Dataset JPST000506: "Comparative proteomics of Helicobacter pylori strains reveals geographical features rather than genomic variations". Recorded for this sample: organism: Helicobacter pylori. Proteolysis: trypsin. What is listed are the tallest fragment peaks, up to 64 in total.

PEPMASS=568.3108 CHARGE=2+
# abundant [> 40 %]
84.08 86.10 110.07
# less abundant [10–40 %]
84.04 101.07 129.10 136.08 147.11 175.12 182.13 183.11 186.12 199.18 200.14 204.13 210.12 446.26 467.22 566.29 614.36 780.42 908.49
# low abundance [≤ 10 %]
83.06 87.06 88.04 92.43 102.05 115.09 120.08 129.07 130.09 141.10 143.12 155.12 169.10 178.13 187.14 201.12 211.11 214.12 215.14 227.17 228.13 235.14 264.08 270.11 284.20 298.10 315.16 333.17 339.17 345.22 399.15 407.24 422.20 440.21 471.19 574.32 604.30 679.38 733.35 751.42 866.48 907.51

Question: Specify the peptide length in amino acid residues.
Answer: Length: 9 residues.

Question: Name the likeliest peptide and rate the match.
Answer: QVQTLVYER, probability 0.99

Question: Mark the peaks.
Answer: L/I immonium = 86.10, E-H2O immonium = 84.04, y1 = 175.12, y7 = 908.49, Y immonium = 136.08, y4 = 566.29, a2 = 200.14, y6 = 780.42, a1 = 101.07, y3 = 467.22, b2-H2O = 210.12, b3-NH3 = 339.17, y5 = 679.38, b2 = 228.13, E immonium = 102.05, b4-NH3 = 440.21, b2-NH3 = 211.11

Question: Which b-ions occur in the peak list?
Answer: b2.

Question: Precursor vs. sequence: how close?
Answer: The mass error is +3.3 ppm, as the calculated m/z is 568.3089.

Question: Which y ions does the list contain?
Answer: y1, y3, y4, y5, y6 and y7.